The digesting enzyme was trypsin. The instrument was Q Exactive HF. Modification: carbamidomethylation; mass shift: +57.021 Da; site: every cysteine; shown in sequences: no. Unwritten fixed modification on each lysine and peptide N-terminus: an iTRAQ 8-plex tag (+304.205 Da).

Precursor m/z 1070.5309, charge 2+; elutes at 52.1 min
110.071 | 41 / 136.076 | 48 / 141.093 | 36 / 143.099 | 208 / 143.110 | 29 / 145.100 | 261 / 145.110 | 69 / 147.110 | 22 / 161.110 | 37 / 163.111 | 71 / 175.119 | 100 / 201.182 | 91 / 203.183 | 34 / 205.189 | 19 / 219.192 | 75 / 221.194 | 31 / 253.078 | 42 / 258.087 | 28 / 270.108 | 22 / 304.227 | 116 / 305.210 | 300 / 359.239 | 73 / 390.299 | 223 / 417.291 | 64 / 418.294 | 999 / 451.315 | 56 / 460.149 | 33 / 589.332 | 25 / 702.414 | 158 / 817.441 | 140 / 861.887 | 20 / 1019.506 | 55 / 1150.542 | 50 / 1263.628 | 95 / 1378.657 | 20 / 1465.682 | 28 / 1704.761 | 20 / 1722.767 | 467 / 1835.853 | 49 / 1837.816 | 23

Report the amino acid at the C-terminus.
R = arginine.

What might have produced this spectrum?
1. IPCSDLMSDDITEALR: almost certain, 99%

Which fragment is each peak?
175.119 (y1) | 359.239 (y3) | 390.299 (a1) | 418.294 (b1) | 460.149 (internal-PCSD) | 589.332 (y5) | 702.414 (y6) | 817.441 (y7) | 861.887 (y15^2) | 1019.506 (y9) | 1150.542 (y10) | 1263.628 (y11) | 1378.657 (y12) | 1465.682 (y13) | 1704.761 (y15-H2O) | 1722.767 (y15)